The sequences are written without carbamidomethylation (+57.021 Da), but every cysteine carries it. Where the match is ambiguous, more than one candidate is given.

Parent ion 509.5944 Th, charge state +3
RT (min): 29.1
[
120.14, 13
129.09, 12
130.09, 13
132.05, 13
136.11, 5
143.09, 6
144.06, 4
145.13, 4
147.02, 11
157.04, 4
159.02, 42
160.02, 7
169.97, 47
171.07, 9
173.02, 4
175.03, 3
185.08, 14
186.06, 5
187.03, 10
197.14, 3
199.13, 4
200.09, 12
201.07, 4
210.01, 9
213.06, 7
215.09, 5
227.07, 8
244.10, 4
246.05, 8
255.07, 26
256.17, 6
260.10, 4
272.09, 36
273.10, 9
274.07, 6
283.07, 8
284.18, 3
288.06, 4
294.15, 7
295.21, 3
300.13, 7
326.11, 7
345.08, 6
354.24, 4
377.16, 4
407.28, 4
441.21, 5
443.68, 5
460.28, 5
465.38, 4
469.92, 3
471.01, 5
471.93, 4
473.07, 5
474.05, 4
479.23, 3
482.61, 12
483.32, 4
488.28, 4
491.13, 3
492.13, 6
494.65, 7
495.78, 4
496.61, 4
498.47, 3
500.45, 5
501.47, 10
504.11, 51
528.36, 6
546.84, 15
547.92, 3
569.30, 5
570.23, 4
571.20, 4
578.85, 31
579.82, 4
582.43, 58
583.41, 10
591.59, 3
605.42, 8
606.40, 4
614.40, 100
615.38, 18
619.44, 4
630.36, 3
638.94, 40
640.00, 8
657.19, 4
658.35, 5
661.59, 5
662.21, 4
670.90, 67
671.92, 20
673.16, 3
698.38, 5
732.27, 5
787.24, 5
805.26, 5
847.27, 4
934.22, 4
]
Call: WLATIERSEM(ox)FK (near certain, 99%)
Modified residues: oxidation on M10
Formula: C69H107N17O20S
Matched intensity: 33%
Bond coverage: 6 of 11
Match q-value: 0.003
From protein: Collagen alpha-1(IV) chain (COL4A1, P02462)
Location: 1632-1643
Precursor neutral mass: 1525.761 Da
Annotated peaks: 147.02: y1 +K, 294.15: y2 +F, 441.21: y3 +M(ox), 578.85: y9^2, 614.40: y10^2 +A, 670.90: y11^2 +L, 300.13: b2 +WL, 129.09: y1-18, 130.09: y1-17, 272.09: a2 or y6^3, 120.14: imm F, 159.02: imm W

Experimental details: The sample is from Homo sapiens. Digestion was done with trypsin. Tandem mass spectra were obtained on Orbitrap Fusion Lumos by means of HCD fragmentation. Fragment masses are of low resolution, good to about 0.5 m/z.